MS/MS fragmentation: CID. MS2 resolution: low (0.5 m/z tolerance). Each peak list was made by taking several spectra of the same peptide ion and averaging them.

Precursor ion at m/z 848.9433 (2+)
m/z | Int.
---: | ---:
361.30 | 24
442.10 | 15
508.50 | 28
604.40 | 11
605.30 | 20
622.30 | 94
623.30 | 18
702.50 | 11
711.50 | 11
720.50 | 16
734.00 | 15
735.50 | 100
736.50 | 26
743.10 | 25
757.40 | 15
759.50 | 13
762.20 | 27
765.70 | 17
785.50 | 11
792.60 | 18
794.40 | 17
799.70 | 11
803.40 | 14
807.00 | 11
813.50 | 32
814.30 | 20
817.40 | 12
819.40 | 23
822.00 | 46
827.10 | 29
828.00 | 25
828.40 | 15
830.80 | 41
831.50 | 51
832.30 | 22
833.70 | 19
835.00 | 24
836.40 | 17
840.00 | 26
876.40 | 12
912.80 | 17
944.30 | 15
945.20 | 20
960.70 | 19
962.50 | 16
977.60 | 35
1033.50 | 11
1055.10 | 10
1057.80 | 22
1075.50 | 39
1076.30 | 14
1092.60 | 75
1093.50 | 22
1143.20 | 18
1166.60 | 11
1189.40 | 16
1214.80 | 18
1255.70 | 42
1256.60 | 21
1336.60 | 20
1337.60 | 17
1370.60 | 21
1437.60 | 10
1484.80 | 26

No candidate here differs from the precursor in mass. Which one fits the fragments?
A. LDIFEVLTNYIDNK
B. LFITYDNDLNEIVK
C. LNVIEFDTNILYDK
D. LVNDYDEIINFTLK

Option D, LVNDYDEIINFTLK. b and y ions matched in the spectrum: 3 for A, 3 for B, 5 for C and 19 for D.

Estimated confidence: high
Fragment assignments:
y3 361.30
y5-H2O 604.40
b5 605.30
y5 622.30
y5 13C 623.30
b6 720.50
y6 735.50
y6 13C 736.50
y12++ 743.10
y13++ 792.60
y7-NH3 or b7-H2O 831.50
p-H2O++ 840.00
b8 962.50
y8 977.60
b9 1075.50
b9 13C 1076.30
y9 1092.60
y9 13C 1093.50
y10 1255.70
y10 13C 1256.60
b11 1336.60
b11 13C 1337.60
y11 1370.60
b12 1437.60
y12 1484.80